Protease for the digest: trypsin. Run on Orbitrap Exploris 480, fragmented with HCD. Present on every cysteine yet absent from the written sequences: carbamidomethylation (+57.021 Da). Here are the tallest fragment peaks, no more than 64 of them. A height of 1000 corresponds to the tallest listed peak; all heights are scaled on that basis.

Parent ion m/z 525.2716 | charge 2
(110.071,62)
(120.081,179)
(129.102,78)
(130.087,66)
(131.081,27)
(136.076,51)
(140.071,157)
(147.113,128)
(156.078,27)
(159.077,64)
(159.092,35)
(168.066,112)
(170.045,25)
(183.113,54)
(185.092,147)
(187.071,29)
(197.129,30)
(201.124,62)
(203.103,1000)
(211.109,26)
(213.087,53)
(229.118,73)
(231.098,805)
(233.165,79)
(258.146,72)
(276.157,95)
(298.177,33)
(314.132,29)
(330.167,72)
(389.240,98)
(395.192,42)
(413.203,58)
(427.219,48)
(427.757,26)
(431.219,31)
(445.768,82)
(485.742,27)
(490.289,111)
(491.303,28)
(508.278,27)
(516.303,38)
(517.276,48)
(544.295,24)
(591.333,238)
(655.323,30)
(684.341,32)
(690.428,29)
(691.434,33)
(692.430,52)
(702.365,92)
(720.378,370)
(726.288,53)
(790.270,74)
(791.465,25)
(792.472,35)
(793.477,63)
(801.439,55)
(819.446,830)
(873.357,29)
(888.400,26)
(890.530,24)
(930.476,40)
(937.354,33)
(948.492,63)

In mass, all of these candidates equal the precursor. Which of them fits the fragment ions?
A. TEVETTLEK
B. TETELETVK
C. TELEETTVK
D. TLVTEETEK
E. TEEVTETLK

TEVETTLEK, labeled A.

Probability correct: 0.99
Annotated peaks: 129.102 y1-H2O; 130.087 y1-NH3; 147.113 y1; 201.124 int(EV-CO); 203.103 a2; 211.109 int(EV-H2O); 213.087 b2-H2O; 229.118 int(EV); 231.098 b2; 258.146 y2-H2O; 276.157 y2; 330.167 b3; 389.240 y3; 490.289 y4; 591.333 y5; 702.365 y6-H2O; 720.378 y6; 801.439 y7-H2O; 819.446 y7; 930.476 y8-H2O; 948.492 y8